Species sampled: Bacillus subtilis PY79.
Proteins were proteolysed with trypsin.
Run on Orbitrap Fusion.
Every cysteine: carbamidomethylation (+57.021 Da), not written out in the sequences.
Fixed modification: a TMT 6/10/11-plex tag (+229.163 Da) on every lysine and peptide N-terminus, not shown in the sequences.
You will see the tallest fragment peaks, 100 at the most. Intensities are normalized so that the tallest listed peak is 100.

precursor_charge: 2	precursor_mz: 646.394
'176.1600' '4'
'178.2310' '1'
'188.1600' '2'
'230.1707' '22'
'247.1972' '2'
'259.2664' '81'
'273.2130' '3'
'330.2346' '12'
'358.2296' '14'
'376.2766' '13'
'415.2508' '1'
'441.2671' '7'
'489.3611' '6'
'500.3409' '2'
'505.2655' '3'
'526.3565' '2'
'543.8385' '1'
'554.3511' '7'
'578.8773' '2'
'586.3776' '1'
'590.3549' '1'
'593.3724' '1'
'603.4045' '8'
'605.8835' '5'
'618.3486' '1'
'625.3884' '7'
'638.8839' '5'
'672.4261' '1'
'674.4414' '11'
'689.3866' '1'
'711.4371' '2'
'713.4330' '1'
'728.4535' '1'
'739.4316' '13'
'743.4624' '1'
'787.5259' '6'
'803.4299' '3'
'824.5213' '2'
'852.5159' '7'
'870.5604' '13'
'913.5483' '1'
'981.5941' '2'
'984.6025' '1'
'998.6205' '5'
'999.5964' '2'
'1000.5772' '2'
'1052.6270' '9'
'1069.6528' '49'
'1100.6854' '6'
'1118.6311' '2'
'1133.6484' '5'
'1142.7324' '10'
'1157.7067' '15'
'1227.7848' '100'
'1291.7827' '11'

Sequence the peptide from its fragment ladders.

Given a precursor m/z of 646.394 and a charge of 2+, the neutral mass equals 1290.773 Da.

y series read C-terminus first; origin at water plus a proton (19.018):
y1 376.2766: +357.2588 = K(+229.16)
y2 489.3611: +113.0845 = L/I
y3 603.4045: +114.0434 = N
y4 674.4414: +71.0369 = A
y5 787.5259: +113.0845 = L/I
Going from the last y ion to the whole peptide (MH+): 504.25 = possibly M(+15.99) + Q, after taking off the terminal +229.16 (order not shown)

b ions, from the N-terminus, starting at a proton (1.007):
b1 358.2296: +357.2223 = Q with the terminal +229.16
b2 505.2655: +147.0359 = M(+15.99)
b3 618.3486: +113.0831 = L/I
b4 689.3866: +71.0380 = A
b5 803.4299: +114.0433 = N
Mass difference, last b ion to MH+ minus H2O: 470.34 = possibly K(+229.16) + L/I (order not shown)

The match is QM[Oxidation]LANIK (calculated mass 1290.774 Da). Note that the steps do not separate L from I.

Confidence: 99%
Fragment annotation:
230.17 → whole tag
358.23 → b1
739.43 → b5-CH4SO
870.56 → y6-CH4SO
376.28 → y1
330.23 → a1
674.44 → y4
1291.78 → parent
603.40 → y3
625.39 → b4-CH4SO
852.52 → b6-CH4SO
554.35 → b3-CH4SO
441.27 → b2-CH4SO
489.36 → y2
787.53 → y5
505.27 → b2
803.43 → b5
689.39 → b4
618.35 → b3
586.38 → y3-NH3
590.35 → a3